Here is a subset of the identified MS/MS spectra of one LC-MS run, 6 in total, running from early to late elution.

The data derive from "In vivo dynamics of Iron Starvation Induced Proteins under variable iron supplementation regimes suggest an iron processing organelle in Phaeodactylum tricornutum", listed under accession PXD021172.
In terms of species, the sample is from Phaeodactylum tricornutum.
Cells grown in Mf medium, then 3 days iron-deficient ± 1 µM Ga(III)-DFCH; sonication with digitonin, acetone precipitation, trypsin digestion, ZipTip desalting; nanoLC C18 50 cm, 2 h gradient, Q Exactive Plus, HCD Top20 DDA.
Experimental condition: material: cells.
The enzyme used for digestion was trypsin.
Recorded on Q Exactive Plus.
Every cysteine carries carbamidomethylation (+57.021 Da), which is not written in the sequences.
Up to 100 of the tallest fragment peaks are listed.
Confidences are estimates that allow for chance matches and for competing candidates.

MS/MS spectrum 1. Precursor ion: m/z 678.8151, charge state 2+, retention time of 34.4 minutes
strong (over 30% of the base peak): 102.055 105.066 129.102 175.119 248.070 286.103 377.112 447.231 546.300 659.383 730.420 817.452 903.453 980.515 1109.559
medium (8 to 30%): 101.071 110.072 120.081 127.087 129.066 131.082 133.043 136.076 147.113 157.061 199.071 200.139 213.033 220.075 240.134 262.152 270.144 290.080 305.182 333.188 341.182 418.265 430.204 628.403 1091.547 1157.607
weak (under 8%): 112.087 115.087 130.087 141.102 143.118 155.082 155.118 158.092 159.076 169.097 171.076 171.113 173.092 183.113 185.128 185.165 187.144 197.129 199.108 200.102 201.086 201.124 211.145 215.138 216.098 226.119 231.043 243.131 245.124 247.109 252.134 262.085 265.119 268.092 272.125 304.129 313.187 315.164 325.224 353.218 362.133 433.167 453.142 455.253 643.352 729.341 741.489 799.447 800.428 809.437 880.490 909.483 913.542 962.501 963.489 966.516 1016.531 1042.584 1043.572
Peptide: SCEYSALVNASR
Assignment confidence: firm
Alternative assignments: n/a
Calculated mass: 1355.6140 Da | Mass error: +1.2 ppm | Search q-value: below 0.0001
Fragment assignments:
102.055,imm. E
112.087,imm. R-NH3
131.082,int(SA-CO)
133.043,imm. C(cam)
136.076,imm. Y
158.092,y_1-NH3
159.076,int(SA)
175.119,y_1
185.128,int(AL)
220.075,a_2
245.124,y_2-NH3
248.070,b_2
262.085,int(CE-CO)
262.152,y_2
290.080,int(CE)
333.188,y_3
377.112,b_3
430.204,y_4-NH3
447.231,y_4
453.142,int(CEY)
546.300,y_5
659.383,y_6
730.420,y_7
799.447,y_8-H2O
800.428,y_8-NH3
817.452,y_8
962.501,y_9-H2O
963.489,y_9-NH3
980.515,y_9
1091.547,y_10-H2O
1109.559,y_10
Likely co-fragmented peptide: AKDEGDLPLIGTK, charge 2, m/z 678.87; its peaks: y_1 147.113, b_2 200.139, y_3 305.182, b_3 315.164, y_4 418.265, y_6 628.403, b_7 729.341, y_7 741.489, y_10 1042.584, y_11 1157.607

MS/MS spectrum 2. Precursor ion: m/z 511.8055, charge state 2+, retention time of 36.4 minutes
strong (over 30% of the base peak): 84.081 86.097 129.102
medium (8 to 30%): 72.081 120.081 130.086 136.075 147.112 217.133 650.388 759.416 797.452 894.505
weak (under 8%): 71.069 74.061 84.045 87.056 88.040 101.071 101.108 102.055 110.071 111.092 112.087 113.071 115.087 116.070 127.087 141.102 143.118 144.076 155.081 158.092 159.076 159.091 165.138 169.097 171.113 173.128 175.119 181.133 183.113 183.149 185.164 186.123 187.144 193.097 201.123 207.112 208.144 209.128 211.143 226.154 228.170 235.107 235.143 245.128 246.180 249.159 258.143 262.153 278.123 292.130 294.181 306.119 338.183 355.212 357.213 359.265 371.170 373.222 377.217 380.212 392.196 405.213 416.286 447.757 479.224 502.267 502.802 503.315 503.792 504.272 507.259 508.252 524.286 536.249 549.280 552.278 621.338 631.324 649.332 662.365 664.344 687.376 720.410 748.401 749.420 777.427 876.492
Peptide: KPFFSGLVK
Assignment confidence: firm
Alternative assignments: n/a
Calculated mass: 1021.5961 Da | Mass error: +0.4 ppm | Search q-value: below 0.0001
Fragment assignments:
72.081,imm. V
84.081,imm. K-NH3
86.097,imm. L/I
101.108,a_1
120.081,imm. F
129.102,y_1-H2O
130.086,y_1-NH3
143.118,int(GL-CO)
147.112,y_1
171.113,int(GL)
207.112,int(FS-CO)
208.144,b_2-H2O
209.128,b_2-NH3
217.133,int(PF-CO)
226.154,b_2
228.170,y_2-H2O
235.107,int(FS)
245.128,int(PF)
246.180,y_2
258.143,int(SGL)
292.130,int(FSG)
355.212,b_3-H2O
357.213,int(SGLV)
359.265,y_3
373.222,b_3
380.212,b_7-H2O 2+
392.196,int(PFF)
405.213,int(FSGL)
416.286,y_4
447.757,y_8 2+
479.224,int(PFFS)
502.802,p-H2O 2+
503.315,y_5
536.249,int(PFFSG)
649.332,int(PFFSGL)
650.388,y_6
664.344,b_6
759.416,b_7-H2O
777.427,b_7
797.452,y_7
876.492,b_8
894.505,y_8

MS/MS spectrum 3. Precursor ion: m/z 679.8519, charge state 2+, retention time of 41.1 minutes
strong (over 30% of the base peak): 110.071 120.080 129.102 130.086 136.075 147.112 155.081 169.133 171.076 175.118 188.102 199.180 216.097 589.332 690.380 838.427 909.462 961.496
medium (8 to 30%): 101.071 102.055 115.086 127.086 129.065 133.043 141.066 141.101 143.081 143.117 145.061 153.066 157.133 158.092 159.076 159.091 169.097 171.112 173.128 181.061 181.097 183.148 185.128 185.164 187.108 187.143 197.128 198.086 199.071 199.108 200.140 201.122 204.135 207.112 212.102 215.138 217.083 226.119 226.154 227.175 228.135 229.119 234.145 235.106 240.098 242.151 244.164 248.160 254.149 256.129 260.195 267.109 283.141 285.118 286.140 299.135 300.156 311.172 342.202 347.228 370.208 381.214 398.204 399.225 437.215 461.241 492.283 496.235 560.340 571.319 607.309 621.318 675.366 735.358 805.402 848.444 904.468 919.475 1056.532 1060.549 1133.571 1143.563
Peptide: SGGPVGVDTPPFTK
Assignment confidence: firm
Alternative assignments: n/a
Calculated mass: 1357.6878 Da | Mass error: +1.1 ppm | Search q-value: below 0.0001
Fragment assignments:
120.080,imm. F
129.102,y_1-H2O
130.086,y_1-NH3
145.061,b_2
147.112,y_1
212.102,int(GGP)
248.160,y_2
254.149,int(GPV)
299.135,b_4
311.172,int(GGPV)
370.208,a_5
398.204,b_5
437.215,b_6-H2O
492.283,y_4
571.319,y_5-H2O
589.332,y_5
690.380,y_6
805.402,y_7
904.468,y_8
961.496,y_9
1060.549,y_10
Likely co-fragmented peptide: LLDVALQSASQSK, charge 2, m/z 680.38; its peaks: b_2 227.175, y_2 234.145, b_3 342.202, y_7 735.358, y_8 848.444, y_9 919.475, y_11 1133.571

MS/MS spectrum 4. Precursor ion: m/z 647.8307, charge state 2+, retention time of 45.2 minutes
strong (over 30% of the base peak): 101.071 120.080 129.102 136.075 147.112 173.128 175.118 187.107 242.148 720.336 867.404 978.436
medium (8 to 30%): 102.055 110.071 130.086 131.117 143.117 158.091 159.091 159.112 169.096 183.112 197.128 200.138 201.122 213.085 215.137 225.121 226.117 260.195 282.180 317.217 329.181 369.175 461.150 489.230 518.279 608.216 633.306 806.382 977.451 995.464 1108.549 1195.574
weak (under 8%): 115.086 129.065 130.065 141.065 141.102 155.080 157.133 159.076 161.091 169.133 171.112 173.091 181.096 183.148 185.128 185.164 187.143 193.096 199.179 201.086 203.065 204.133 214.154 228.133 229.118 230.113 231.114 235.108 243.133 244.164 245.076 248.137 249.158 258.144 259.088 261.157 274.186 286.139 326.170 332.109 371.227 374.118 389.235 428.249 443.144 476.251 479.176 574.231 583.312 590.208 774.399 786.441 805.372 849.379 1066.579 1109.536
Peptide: VSLQFSDEEIK
Assignment confidence: firm
Alternative assignments: n/a
Calculated mass: 1293.6452 Da | Mass error: +1.2 ppm | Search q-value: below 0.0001
Fragment assignments:
101.071,imm. Q
102.055,imm. E
120.080,imm. F
129.102,y_1-H2O
130.086,y_1-NH3
147.112,y_1
159.112,a_2
169.096,b_2-H2O
173.128,int(SL-CO)
183.112,int(SL-H2O)
187.107,b_2
201.122,int(SL)
203.065,int(SD)
214.154,int(LQ-CO)
215.137,int(EI-CO)
225.121,int(EI-H2O)
235.108,int(FS)
242.148,int(LQ)
243.133,int(EI)
245.076,int(DE)
260.195,y_2
282.180,b_3-H2O
329.181,int(SLQ)
332.109,int(SDE)
371.227,y_3-H2O
374.118,int(DEE)
389.235,y_3
428.249,b_4
461.150,int(SDEE)
476.251,int(SLQF)
479.176,int(FSDE)
489.230,y_8-H2O 2+
518.279,y_4
633.306,y_5
720.336,y_6
867.404,y_7
977.451,y_8-H2O
978.436,y_8-NH3
995.464,y_8
1108.549,y_9
1195.574,y_10

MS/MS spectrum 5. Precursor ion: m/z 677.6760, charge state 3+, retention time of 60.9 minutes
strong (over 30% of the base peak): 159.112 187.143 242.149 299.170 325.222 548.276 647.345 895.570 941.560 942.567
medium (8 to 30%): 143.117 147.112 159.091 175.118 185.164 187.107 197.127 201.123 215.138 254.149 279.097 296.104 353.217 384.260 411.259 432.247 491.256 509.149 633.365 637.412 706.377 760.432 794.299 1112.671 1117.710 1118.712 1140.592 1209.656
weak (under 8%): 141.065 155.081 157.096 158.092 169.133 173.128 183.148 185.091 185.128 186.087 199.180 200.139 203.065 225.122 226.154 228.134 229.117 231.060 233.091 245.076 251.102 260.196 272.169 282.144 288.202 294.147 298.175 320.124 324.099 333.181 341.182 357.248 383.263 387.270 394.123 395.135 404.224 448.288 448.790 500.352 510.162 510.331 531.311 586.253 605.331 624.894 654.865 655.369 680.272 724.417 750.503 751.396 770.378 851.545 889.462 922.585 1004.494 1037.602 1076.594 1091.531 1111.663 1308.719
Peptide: TLDDYDVGDDATLHLVLR
Assignment confidence: firm
Alternative assignments: n/a
Calculated mass: 2029.9956 Da | Mass error: +5.2 ppm | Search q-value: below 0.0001
Fragment assignments:
158.092,y_1-NH3
175.118,y_1
187.143,a_2
197.127,b_2-H2O
215.138,b_2
288.202,y_2
387.270,y_3
394.123,int(DDY)
500.352,y_4
509.149,int(DDYD)
605.331,y_11 2+
637.412,y_5
654.865,y_12 2+
655.369,y_12 2+ 13C
750.503,y_6
851.545,y_7
922.585,y_8
1037.602,y_9
1209.656,y_11
1308.719,y_12
Likely co-fragmented peptide: CYADGLNFSDELVGSAASR, charge 3, m/z 677.98; its peaks: b_2 324.099, b_3 395.135, y_4 404.224, y_5 491.256, b_4 510.162, y_6 548.276, y_7 647.345, b_6 680.272, y_8 760.432, y_10 1004.494, y_11 1091.531

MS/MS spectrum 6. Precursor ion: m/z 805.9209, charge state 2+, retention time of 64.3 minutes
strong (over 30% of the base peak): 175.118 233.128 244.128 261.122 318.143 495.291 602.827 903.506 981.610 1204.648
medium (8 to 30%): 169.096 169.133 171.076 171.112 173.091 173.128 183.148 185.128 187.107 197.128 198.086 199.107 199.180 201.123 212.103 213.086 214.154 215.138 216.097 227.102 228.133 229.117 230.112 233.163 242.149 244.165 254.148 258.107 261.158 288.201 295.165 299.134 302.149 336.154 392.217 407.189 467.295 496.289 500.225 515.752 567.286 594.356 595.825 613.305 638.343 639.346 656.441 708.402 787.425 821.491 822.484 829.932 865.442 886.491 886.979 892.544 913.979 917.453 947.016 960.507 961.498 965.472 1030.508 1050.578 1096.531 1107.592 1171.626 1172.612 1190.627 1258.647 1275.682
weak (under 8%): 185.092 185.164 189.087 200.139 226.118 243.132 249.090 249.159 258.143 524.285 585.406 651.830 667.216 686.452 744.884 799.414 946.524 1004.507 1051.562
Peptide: STFAPGFGCTAILLR
Assignment confidence: firm
Alternative assignments: n/a
Calculated mass: 1609.8286 Da | Mass error: -0.9 ppm | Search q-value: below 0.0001
Fragment assignments:
171.076,b_2-H2O
175.118,y_1
189.087,b_2
226.118,int(APG)
288.201,y_2
302.149,int(PGF)
318.143,b_3-H2O
336.154,b_3
407.189,b_4
585.406,y_5
602.827,y_11 2+
638.343,y_12 2+
686.452,y_6
903.506,y_8
1050.578,y_9
1107.592,y_10
1204.648,y_11
1258.647,y_12-NH3
1275.682,y_12